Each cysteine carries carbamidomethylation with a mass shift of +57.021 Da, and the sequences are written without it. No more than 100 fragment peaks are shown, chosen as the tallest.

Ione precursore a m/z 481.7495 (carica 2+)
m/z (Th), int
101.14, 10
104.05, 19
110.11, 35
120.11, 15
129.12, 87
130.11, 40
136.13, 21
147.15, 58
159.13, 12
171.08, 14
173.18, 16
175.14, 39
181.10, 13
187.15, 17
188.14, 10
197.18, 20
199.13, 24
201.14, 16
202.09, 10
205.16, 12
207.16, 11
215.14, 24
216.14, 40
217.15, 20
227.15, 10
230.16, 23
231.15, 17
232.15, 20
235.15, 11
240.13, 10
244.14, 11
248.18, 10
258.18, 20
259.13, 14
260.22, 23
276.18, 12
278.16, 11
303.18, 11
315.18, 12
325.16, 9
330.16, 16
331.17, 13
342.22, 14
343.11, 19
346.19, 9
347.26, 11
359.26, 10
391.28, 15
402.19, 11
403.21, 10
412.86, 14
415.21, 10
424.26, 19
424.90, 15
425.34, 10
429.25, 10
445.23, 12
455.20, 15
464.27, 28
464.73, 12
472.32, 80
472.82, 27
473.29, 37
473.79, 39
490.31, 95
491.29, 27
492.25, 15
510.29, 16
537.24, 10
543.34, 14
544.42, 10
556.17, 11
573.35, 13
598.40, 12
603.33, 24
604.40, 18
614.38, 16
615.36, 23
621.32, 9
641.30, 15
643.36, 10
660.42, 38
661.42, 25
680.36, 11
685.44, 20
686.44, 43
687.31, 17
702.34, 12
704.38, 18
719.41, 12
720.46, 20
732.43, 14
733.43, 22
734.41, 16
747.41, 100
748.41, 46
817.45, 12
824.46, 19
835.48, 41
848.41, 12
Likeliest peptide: TNSGISLDR [confident]
PTMs: none
Chemical formula: C38H67N13O16
Monoisotopic mass: 961.4829 Da
Precursor error: +1.6 ppm
Intensity explained: 24%
Cleavages seen: 6 of 8
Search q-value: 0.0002
Source protein: Uncharacterized protein (Nmar_1437, A9A3S1)
Residues: 223-231
Protein's organism: Nitrosopumilus maritimus
Precursor neutral mass: 961.484 Da
Peak assignments:
m/z 175.14: y1
m/z 403.21: y3
m/z 490.31: y4
m/z 603.33: y5
m/z 660.42: y6
m/z 747.41: y7
m/z 216.14: b2
m/z 303.18: b3
m/z 199.13: b2-NH3
m/z 343.11: b4-NH3
m/z 472.82: p-H2O++
m/z 491.29: y4 13C
m/z 748.41: y7 13C

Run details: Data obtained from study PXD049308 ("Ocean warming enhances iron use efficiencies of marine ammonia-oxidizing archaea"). Sample organism: Nitrosopumilus maritimus SCM1. Sample details: strain: SCM1; material: whole cells; medium: trace metal clean medium with 1 mM ammonia. Proteolytic enzyme: trypsin. The measurements were made on Orbitrap Fusion. The fragment scans are low resolution (about ±0.5 m/z).